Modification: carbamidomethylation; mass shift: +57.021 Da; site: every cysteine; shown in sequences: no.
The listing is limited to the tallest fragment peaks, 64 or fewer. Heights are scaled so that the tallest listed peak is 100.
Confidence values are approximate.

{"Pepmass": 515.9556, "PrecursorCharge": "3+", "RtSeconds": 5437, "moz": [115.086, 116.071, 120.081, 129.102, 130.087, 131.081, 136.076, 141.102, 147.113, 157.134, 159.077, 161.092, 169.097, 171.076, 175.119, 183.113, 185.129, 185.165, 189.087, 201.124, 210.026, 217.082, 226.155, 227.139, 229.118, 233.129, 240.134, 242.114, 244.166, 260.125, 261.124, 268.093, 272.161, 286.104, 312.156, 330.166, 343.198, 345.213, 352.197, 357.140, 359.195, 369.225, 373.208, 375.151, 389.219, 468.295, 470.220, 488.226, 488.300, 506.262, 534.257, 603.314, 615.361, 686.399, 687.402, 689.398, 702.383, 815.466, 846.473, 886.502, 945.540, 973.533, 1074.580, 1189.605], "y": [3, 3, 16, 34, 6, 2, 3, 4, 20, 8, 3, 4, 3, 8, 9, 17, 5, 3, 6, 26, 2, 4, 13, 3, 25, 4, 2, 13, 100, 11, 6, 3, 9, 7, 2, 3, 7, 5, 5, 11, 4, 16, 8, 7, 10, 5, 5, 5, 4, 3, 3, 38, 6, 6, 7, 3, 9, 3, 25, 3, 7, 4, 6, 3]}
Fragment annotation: 244.166 [y2], 603.314 [int. PYKVD], 129.102 [y1-H2O], 201.124 [a2], 846.473 [y7], 229.118 [b2], 147.113 [y1], 226.155 [y2-H2O], 242.114 [int. TSA-H2O], 260.125 [int. TSA], 389.219 [int. PYK], 272.161 [int. SAI], 373.208 [int. TSAI], 945.540 [y8], 343.198 [int. KVD], 375.151 [int. DTSA], 130.087 [y1-NH3], 470.220 [b5-H2O], 359.195 [y3], 227.139 [y2-NH3], 506.262 [int. YKVD], 136.076 [imm(Y)], 330.166 [b3], 312.156 [b3-H2O]
Best hit: LDTSAIVPYKVDPK
Confidence in the match: tentative, 50%
Runners-up: IDTSAIVPYKVDPK (tentative, 50%)
Observed mass: 1544.845 Da
Further peaks fit a co-eluting peptide: IKTFAQPAAFVPPR (3+, m/z 514.96): 175.119 [y1], 369.225 [y3], 468.295 [y4], 615.361 [y5], 686.399 [y6], 689.398 [b6]

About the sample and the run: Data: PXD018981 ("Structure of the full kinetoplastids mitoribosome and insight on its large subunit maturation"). The study's record names Leishmania tarentolae and Trypanosoma cruzi cruzi. Digestion protease: trypsin. The instrument was Q Exactive.